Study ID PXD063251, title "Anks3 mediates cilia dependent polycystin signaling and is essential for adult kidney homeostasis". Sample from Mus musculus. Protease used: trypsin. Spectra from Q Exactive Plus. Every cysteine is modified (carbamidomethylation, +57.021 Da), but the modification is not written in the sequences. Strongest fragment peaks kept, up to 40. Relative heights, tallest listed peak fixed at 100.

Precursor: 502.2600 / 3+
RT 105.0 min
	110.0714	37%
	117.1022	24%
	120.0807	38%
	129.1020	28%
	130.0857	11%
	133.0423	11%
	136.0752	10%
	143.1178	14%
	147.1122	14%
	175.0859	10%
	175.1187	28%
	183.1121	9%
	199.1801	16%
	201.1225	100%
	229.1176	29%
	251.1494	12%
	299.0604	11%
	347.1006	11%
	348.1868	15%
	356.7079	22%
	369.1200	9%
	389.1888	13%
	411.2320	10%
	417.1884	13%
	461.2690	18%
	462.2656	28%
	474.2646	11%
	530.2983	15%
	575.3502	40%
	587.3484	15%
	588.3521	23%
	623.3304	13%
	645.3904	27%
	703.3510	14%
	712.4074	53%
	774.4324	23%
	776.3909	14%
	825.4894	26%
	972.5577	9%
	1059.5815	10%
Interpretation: VCGESFLHLSSLR
P(correct): 0.99
Next best: none
Formula: C65H105N19O20S
Cleavages seen: 9 of 12
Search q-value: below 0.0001
Species: Mus musculus
Fragment annotation:
y1	175.1187
y4	462.2656
y5	575.3502
y6	712.4074
y6^2	356.7079
y7	825.4894
y8	972.5577
y9	1059.5815
y9^2	530.2983
y11^2	623.3304
y12^2	703.3510
int CGE	347.1006
Imm-H	110.0714
Imm-F	120.0807
Imm-C(cam)	133.0423